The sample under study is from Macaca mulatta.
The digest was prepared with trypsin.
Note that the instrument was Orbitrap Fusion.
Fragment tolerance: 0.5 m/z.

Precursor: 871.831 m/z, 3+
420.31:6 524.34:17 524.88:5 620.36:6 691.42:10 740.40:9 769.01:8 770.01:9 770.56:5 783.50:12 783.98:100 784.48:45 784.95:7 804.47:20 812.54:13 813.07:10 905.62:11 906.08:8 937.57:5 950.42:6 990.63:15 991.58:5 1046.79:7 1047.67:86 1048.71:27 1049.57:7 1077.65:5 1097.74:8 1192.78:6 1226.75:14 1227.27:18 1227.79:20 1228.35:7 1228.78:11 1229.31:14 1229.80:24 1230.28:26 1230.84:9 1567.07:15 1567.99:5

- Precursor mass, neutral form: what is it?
  2612.471 Da, from (m/z − 1.00728) × 3.

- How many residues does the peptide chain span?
  Residue count: 15.

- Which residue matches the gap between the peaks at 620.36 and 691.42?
  Peak-to-peak difference 71.06; matches alanine (A), residue mass 71.04.

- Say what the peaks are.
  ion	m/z
y3	740.40
y6	1047.67
y6^2+	524.34
y8^2+	769.01
y9^2+	812.54
y10^2+	905.62
y14^2+	1097.74
b1	420.31
b3	620.36
b4	691.42
b5	804.47
b6	990.63
b7	1077.65
b9	1567.07
b9^2+	783.98
b12^2+	937.57
b6 isotope	991.58
y6 isotope	1048.71
b9 isotope	1567.99

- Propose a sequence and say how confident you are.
  (+304.21)-DTVAIWSGK(+304.21)PPLC(+57.02)EK(+304.21)
Confidence in the match: very strong
Not ruled out: none

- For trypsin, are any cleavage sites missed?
  There are none.

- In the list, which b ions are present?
  b1, b3, b4, b5, b6, b7, b9 and b12.